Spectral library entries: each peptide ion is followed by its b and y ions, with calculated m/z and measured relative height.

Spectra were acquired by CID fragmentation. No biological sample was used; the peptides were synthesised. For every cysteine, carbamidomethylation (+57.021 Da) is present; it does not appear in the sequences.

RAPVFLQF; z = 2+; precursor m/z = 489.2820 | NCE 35
166.086 200 [y1] | 228.146 20 [b2] | 286.171 10 [b5++] | 294.145 190 [y2]
342.713 999 [b6++] | 407.229 749 [y3] | 424.267 160 [b4] | 554.297 70 [y4]
571.335 460 [b5] | 684.419 380 [b6] | 750.419 30 [y6] | 812.478 529 [b7]

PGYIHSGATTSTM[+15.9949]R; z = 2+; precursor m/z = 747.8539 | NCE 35
318.145 318 [b3] | 431.229 182 [b4] | 510.234 91 [y4] | 532.743 227 [y10++]
568.288 636 [b5] | 589.285 91 [y11++] | 611.282 136 [y5] | 655.320 182 [b6]
670.817 182 [y12++] | 699.328 136 [y13++] | 712.329 318 [y6] | 783.367 227 [y7]
840.388 545 [y8] | 884.426 91 [b9] | 927.420 999 [y9] | 985.474 45 [b10]
1064.479 908 [y10] | 1072.506 45 [b11] | 1177.563 91 [y11]

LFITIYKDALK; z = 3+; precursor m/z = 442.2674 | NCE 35
261.160 100 [b2] | 331.234 20 [y3] | 425.755 20 [y7++] | 476.279 70 [y8++]
532.821 30 [y9++] | 533.303 999 [b9++] | 606.355 420 [y10++]

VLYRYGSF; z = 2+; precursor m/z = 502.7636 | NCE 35
166.086 60 [y1] | 213.160 290 [b2] | 253.118 50 [y2] | 310.140 20 [y3]
376.223 20 [b3] | 396.687 30 [y6++] | 420.224 30 [b7++] | 453.229 50 [y7++]
473.203 70 [y4] | 532.324 100 [b4] | 629.304 70 [y5] | 695.388 50 [b5]
752.409 60 [b6] | 792.367 999 [y6] | 839.441 120 [b7] | 905.452 50 [y7]

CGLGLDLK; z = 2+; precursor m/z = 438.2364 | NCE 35
147.113 80 [y1] | 218.059 220 [b2] | 244.658 20 [y4++] | 260.197 879 [y2]
273.168 10 [y5++] | 329.710 40 [y6++] | 331.143 569 [b3] | 358.221 30 [y7++]
375.224 200 [y3] | 388.165 60 [b4] | 488.308 120 [y4] | 501.249 80 [b5]
545.329 999 [y5] | 616.276 609 [b6] | 658.413 330 [y6] | 715.435 110 [y7]
729.360 40 [b7]

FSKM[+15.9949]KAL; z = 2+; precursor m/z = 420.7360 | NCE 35
132.102 53 [y1] | 203.139 170 [y2] | 235.108 255 [b2] | 303.686 308 [y5++]
319.670 149 [b5++] | 331.234 74 [y3] | 347.202 531 [y6++] | 355.189 999 [b6++]
478.269 149 [y4] | 510.238 32 [b4] | 606.364 351 [y5] | 638.333 223 [b5]
693.396 191 [y6] | 709.370 85 [b6]

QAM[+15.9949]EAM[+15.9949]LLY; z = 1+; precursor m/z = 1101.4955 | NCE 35
476.181 20 [b4] | 547.218 30 [b5] | 555.285 10 [y4] | 694.253 60 [b6]
755.364 30 [y6] | 807.338 250 [b7] | 902.400 230 [y7] | 920.422 999 [b8]